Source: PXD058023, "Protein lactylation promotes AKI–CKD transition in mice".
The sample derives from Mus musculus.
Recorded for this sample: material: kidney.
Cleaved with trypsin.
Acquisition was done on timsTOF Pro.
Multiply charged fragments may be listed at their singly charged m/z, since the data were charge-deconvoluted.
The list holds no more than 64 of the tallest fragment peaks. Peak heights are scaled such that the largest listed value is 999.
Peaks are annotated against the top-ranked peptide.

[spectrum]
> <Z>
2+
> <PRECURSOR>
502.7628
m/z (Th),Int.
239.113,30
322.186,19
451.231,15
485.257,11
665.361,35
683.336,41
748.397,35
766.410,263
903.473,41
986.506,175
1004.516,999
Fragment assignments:
ion	m/z
y2 +FR	322.186
y3 +E	451.231
y4 +K(hib)	665.361
y5 +T	766.410
y6 +H	903.473
b2 +TH	239.113
b5 +TK(hib)E	683.336
y5-H2O	748.397
precursor	1004.516
Best hit: THTK(hib)EFR
Reliability: good
Theoretical neutral mass: 1003.5087 Da
Mass error: +2.3 ppm
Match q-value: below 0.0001
Source protein: Exosome complex component CSL4 (Exosc1, Q9DAA6)